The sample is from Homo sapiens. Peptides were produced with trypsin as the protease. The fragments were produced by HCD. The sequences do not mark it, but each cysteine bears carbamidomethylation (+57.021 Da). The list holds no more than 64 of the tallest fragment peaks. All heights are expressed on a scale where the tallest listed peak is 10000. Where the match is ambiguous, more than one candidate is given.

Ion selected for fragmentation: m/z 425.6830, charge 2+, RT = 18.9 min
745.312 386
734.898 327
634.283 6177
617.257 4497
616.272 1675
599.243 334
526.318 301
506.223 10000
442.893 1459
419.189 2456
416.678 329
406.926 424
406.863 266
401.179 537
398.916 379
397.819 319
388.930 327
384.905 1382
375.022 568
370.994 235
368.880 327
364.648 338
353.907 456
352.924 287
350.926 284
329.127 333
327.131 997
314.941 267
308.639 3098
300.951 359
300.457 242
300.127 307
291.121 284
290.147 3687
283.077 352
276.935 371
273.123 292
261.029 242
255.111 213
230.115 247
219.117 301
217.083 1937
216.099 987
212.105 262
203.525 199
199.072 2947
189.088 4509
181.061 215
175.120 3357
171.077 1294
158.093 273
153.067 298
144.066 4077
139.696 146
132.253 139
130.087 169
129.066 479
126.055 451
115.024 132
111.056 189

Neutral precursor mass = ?
Computed: 849.351 Da. Method: (m/z − 1.00728) × 2.

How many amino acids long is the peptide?
7 residues in total.

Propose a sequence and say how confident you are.
DTQSEDR
How sure: 99%

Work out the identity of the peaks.
506.22: y4
634.28: y5
189.09: a2
617.26: y5-NH3
290.15: y2
175.12: y1
308.64: y5-H2O++
199.07: b2-H2O
419.19: y3
217.08: b2
616.27: y5-H2O
327.13: b3-H2O
216.10: int QS
401.18: y3-H2O
416.68: parent-H2O++
273.12: y2-NH3
158.09: y1-NH3
212.11: int TQ-H2O
230.12: int TQ

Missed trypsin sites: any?
No.

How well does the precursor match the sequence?
The deviation from the calculated m/z of 425.6805 is +5.9 ppm.

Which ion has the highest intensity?
The peak at m/z 506.223 is y4: the last 4 residues (SEDR), charge 1+.